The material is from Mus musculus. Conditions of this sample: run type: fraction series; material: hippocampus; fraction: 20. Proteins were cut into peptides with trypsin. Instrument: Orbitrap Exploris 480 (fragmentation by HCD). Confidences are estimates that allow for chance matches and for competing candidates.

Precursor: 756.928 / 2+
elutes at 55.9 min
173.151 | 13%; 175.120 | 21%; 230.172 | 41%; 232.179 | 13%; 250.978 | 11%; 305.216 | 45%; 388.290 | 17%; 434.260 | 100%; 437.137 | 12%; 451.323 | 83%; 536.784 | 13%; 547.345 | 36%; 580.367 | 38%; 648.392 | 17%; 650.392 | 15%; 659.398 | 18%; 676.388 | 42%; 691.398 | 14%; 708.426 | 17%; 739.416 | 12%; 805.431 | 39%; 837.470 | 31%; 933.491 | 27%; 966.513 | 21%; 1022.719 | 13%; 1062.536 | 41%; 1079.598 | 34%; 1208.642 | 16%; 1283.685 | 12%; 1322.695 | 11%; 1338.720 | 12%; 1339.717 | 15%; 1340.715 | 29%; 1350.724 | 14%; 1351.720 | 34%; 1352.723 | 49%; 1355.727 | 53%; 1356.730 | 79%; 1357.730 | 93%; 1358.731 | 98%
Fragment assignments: cleaved tag = 305.216 | b1 = 434.260 | y1 = 451.323 | b2 = 547.345 | y2 = 580.367 | a3 = 648.392 | b3 = 676.388 | y3-NH3 = 691.398 | y3 = 708.426 | b4 = 805.431 | y4 = 837.470 | b5 = 933.491 | y5 = 966.513 | b6 = 1062.536 | y6 = 1079.598
Peptide candidates:
  (+304.21)-EIEEQEK(+304.21) [0.60]
  (+304.21)-ELEEQEK(+304.21) [0.35]